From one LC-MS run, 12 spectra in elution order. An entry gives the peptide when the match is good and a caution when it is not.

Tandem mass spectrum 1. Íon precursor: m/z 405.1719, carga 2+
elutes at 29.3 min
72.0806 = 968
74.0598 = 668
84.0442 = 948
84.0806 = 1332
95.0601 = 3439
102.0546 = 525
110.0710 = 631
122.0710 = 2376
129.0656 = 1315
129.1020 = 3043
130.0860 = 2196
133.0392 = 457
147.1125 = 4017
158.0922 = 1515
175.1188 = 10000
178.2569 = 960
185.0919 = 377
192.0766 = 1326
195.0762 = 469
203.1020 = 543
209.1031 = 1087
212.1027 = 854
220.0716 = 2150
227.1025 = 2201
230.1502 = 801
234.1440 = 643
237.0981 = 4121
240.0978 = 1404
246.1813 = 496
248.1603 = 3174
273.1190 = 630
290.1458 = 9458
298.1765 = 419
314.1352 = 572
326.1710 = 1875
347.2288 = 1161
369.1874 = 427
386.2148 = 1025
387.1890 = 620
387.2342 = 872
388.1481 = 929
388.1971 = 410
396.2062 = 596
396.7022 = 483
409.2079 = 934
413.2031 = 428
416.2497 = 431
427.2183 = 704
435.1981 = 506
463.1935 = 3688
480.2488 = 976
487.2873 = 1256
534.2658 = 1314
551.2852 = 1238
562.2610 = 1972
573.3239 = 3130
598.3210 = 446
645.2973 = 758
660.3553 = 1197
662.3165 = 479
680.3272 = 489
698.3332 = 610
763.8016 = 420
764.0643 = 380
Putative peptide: unidentified

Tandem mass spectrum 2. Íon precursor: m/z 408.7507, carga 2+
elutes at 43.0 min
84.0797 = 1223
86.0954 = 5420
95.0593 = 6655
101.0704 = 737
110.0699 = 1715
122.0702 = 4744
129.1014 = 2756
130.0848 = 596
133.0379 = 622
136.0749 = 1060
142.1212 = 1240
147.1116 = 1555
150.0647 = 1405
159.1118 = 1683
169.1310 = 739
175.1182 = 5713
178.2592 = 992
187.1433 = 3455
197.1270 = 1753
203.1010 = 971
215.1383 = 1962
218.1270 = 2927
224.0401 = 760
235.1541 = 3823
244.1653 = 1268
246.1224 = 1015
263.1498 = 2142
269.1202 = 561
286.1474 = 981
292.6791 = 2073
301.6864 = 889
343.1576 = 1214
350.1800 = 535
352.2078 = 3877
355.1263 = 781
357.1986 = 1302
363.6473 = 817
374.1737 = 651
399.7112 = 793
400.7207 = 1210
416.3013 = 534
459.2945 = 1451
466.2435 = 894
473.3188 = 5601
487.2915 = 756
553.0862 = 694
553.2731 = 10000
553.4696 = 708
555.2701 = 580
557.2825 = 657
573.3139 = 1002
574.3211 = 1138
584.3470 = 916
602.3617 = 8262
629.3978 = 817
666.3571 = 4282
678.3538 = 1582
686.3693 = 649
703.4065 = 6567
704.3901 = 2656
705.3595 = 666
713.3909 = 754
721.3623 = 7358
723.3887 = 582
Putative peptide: LTEGLKR
Est. probability: 80%
Other possibilities: another sequence or form (prob. 20%)
Marked peaks: 84.0797 is imm(K-NH3); 86.0954 is imm(L/I); 175.1182 is y1; 187.1433 is a2; 197.1270 is b2-H2O; 215.1383 is b2; 292.6791 is y5-H2O^2; 301.6864 is y5^2; 352.2078 is y6^2; 416.3013 is y3; 473.3188 is y4; 584.3470 is y5-H2O; 602.3617 is y5; 703.4065 is y6

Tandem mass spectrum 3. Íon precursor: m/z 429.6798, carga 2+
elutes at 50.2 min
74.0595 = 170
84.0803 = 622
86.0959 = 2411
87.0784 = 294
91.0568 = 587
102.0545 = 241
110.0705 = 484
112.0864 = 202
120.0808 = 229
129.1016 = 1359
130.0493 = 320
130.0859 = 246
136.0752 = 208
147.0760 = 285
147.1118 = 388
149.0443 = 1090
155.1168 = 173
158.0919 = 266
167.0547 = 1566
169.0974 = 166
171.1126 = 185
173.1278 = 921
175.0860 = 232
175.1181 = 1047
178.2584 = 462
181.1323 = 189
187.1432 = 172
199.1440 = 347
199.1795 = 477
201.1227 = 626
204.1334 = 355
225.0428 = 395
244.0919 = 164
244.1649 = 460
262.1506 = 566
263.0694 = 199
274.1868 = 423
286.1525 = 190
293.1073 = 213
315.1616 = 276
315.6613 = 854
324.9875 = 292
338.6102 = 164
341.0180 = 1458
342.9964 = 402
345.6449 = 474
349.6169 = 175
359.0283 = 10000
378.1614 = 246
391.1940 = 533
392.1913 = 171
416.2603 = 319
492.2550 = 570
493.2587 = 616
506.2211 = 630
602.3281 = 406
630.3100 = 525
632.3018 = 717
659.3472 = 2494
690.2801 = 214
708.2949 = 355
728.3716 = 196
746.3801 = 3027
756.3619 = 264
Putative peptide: no peptide assigned

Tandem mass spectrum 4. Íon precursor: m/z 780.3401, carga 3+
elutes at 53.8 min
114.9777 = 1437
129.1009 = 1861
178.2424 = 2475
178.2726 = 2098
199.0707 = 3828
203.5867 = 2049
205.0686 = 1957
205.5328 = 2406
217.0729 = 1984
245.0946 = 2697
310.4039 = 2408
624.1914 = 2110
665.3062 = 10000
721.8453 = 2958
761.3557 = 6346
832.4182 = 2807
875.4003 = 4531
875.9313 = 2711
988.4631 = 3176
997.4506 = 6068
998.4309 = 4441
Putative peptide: no peptide assigned

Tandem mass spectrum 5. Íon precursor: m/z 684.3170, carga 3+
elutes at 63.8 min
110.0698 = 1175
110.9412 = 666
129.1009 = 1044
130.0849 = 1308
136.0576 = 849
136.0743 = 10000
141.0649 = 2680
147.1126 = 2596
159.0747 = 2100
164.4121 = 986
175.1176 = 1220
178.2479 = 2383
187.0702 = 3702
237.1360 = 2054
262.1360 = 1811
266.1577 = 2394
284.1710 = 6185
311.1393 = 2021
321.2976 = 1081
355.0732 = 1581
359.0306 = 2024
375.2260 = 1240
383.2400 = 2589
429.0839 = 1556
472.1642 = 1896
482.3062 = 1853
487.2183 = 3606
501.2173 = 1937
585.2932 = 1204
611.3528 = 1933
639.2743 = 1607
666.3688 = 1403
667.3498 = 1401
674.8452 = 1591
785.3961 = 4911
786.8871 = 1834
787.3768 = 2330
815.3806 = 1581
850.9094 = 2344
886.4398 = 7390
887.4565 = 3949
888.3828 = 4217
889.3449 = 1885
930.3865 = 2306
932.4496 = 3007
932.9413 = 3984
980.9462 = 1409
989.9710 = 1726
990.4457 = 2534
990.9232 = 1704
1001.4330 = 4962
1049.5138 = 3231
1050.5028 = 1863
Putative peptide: unidentified

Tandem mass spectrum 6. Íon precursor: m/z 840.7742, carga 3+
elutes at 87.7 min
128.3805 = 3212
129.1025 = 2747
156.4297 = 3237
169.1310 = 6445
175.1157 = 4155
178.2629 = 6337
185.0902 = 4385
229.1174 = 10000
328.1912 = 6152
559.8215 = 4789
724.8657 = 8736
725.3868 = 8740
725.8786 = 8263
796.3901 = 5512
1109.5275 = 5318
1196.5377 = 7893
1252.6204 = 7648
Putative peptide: not identified

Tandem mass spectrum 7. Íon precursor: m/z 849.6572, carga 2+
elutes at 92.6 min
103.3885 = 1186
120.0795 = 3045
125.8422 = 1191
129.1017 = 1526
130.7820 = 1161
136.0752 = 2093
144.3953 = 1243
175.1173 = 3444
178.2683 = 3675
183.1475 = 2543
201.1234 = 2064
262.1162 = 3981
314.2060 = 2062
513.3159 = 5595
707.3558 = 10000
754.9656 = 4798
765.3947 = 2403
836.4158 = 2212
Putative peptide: unidentified

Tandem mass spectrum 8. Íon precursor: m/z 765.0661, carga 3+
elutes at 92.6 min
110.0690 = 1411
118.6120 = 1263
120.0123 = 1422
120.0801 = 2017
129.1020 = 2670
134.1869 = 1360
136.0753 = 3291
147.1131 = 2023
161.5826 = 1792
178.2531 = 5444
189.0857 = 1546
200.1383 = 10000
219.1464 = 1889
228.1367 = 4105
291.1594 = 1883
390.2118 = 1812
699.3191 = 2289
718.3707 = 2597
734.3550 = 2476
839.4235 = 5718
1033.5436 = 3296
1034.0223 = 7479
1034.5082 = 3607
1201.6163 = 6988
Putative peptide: NLSTSIPLHEPSLTADNLGWK
Est. probability: 90%
Other possibilities: none
Mass error: +0.6 ppm
Bond coverage: 6 of 20
Marked peaks: 110.0690 is imm(H); 129.1020 is y1-H2O; 147.1131 is y1; 189.0857 is int(ST); 200.1383 is a2; 228.1367 is b2; 390.2118 is y3; 734.3550 is y13^2; 839.4235 is y15^2; 1033.5436 is y19^2; 1201.6163 is y11

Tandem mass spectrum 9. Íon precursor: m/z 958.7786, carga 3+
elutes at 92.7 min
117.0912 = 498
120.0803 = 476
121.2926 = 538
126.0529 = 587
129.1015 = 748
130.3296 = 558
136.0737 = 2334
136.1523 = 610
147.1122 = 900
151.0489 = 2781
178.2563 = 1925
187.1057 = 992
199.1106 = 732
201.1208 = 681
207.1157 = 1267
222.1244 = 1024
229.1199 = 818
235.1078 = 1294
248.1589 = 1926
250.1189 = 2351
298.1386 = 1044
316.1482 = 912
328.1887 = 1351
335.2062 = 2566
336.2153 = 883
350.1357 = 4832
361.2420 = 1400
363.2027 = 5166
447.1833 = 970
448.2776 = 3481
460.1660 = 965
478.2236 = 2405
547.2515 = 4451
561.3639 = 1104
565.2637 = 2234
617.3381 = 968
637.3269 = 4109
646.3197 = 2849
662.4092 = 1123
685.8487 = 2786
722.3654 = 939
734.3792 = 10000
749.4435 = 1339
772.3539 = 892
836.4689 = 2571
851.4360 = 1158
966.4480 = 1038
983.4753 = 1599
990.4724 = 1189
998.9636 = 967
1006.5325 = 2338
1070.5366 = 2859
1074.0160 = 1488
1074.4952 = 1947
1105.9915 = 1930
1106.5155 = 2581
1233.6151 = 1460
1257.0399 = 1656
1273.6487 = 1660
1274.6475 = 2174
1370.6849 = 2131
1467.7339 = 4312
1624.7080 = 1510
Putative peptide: unassigned

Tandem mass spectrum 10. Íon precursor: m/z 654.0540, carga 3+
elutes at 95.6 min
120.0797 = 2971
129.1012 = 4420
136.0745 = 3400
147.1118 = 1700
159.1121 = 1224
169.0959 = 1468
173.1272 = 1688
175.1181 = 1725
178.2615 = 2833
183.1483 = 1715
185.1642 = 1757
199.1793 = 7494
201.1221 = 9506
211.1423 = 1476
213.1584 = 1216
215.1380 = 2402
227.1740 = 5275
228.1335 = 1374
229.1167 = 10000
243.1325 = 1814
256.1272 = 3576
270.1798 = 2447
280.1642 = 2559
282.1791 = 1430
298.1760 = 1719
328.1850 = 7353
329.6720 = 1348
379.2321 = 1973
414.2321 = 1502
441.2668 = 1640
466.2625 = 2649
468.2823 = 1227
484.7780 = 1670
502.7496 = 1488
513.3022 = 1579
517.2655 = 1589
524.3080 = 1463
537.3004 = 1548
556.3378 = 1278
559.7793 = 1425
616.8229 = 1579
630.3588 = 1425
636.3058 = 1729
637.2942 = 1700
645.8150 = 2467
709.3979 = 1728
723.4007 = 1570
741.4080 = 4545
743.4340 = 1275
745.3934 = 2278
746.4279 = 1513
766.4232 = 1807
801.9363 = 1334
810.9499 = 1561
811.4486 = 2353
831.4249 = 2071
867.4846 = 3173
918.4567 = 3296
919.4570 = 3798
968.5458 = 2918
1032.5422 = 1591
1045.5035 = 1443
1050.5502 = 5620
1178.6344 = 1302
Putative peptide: no peptide assigned

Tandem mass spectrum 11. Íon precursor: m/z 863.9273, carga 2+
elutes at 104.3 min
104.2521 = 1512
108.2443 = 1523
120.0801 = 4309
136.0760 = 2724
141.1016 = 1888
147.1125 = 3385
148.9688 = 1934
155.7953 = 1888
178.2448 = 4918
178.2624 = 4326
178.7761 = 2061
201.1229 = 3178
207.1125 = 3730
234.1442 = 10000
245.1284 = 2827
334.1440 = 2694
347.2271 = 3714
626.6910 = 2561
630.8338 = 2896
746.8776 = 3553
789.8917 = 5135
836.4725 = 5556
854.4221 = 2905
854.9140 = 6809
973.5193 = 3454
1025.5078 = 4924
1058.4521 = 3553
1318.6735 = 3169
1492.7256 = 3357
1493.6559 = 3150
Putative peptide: unassigned

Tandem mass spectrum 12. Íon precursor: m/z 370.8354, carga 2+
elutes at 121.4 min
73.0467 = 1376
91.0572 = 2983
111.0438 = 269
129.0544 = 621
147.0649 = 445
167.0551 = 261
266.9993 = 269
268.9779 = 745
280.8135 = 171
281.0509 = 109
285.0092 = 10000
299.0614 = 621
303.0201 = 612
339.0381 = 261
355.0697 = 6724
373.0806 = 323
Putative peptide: not identified

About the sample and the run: Conditions of this sample: organism: Saccharomyces cerevisiae. Protein cleavage by trypsin. Fragmentation = HCD.